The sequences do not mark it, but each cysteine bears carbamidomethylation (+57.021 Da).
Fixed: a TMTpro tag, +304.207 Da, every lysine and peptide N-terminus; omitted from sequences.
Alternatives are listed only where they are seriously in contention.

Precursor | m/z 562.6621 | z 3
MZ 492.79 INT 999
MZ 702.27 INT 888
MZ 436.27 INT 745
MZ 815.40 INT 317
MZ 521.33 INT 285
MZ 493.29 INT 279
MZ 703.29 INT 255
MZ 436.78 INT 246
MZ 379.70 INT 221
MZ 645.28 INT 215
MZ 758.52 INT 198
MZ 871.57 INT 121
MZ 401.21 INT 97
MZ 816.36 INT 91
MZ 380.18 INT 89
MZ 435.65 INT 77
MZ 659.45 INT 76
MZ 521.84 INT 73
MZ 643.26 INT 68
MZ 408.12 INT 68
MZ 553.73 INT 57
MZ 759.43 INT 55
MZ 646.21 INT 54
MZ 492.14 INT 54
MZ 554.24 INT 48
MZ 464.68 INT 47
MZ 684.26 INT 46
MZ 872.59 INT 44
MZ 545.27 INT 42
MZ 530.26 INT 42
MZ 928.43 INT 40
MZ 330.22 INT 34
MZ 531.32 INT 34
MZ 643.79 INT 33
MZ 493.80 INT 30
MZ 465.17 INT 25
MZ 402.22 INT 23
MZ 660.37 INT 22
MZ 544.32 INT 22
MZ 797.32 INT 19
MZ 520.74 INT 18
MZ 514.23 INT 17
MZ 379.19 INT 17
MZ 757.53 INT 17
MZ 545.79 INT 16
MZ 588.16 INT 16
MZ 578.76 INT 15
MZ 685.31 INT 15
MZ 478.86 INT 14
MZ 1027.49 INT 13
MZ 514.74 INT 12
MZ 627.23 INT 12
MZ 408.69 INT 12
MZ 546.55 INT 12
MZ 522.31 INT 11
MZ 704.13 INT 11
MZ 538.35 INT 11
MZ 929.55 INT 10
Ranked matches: {"LIQVLIGDEPER": 0.99}
PTMs: only the fixed ones
Molecular formula: C69[13C]7H129N17[15N]2O23
Monoisotopic mass: 1684.9684 Da
Share of listed intensity explained: 77%
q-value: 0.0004
Precursor neutral mass: 1684.964 Da
Order not fixed by the main ion series: L1-Q3, P10-R12
Assignments:
- b4++, 379.70
- y3+, 401.21
- y3+ 13C, 402.22
- y7++, 408.12
- b5++, 436.27
- y8++, 464.68
- b6++, 492.79
- b7++, 521.33
- y4+, 530.26
- y5+, 645.28
- y5+ 13C, 646.21
- b3+, 659.45
- b3+ 13C, 660.37
- y6-H2O+, 684.26
- y6-H2O+ 13C, 685.31
- y6+, 702.27
- y6+ 13C, 703.29
- b4+, 758.52
- b4+ 13C, 759.43
- y7+, 815.40
- y7+ 13C, 816.36
- b5+, 871.57
- b5+ 13C, 872.59
- y8+, 928.43
- y8+ 13C, 929.55

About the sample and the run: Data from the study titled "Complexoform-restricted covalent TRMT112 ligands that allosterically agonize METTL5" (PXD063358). Taxon: Homo sapiens. Conditions of this sample: strain: Ramos; material: cells; extract: streptavidin enrichment of probe-labelled proteins (protein-directed ABPP); method: TMT multiplex, MS3, Orbitrap; multiplexed conditions: DMSO or competitors FWG-1A, FWG-1B, FWG-2A, FWG-2B (50 µM, 3 h) followed by alkyne probes FWG-3A, FWG-3B, FWG-4A, FWG-4B (10 µM, 1 h); fraction: 07. The digestion used trypsin. Fragmentation was carried out by CID. Fragments were measured at unit resolution, so match them within 0.5 m/z.